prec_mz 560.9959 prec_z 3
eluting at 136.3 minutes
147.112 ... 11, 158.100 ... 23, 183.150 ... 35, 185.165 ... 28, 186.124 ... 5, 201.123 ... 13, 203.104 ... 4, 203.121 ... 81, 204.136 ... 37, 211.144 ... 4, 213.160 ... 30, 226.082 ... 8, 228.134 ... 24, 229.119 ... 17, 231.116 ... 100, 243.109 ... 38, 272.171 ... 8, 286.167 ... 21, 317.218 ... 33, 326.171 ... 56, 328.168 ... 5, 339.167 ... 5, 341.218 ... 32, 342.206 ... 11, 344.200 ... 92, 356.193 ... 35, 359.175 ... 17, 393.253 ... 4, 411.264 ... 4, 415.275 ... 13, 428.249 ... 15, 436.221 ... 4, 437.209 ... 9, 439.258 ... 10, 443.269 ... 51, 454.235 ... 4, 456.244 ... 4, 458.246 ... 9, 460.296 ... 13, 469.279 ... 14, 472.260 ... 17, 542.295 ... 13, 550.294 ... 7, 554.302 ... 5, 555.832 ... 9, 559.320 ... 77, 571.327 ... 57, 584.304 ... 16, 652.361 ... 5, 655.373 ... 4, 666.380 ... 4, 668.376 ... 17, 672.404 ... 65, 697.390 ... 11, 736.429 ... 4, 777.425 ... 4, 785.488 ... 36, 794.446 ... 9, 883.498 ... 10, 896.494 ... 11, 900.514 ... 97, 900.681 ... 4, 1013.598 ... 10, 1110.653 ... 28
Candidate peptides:
1. MVIVQPLDLLNQIGK - 0.99
Modified residues: none | Monoisotopic mass: 1679.9644 Da | Precursor error: +0.9 ppm | Explained intensity: 84% | From protein: Small ribosomal subunit protein uS9 (rpsI, Q6MQH4) | Neutral mass: 1679.966 Da
Identified fragments:
- y1, 147.112
- PL-CO internal, 183.150
- VI-CO internal, 185.165
- y2-H2O, 186.124
- LD-CO internal, 201.123
- a2, 203.121
- y2, 204.136
- PL internal, 211.144
- VI internal, 213.160
- VQ internal, 228.134
- LD internal, 229.119
- b2, 231.116
- NQ internal, 243.109
- y3, 317.218
- PLD internal, 326.171
- IVQ internal, 341.218
- b3, 344.200
- LNQ internal, 356.193
- a4, 415.275
- y4-NH3, 428.249
- PLDL internal, 439.258
- b4, 443.269
- DLLN internal, 456.244
- LLNQ internal, 469.279
- y5-NH3, 542.295
- b5-NH3, 554.302
- y10++, 555.832
- y5, 559.320
- b5, 571.327
- y6-NH3, 655.373
- PLDLLN internal, 666.380
- b6, 668.376
- y6, 672.404
- y7, 785.488
- b8, 896.494
- y8, 900.514
- y9, 1013.598
- y10, 1110.653

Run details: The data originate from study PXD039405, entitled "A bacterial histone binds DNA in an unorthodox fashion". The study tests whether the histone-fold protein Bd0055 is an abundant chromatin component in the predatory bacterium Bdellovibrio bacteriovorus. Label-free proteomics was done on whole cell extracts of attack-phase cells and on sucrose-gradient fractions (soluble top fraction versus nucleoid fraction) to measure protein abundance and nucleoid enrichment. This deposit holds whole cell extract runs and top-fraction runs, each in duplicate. Enzymatic digestion was performed using trypsin. For these spectra the fragmentation method was HCD.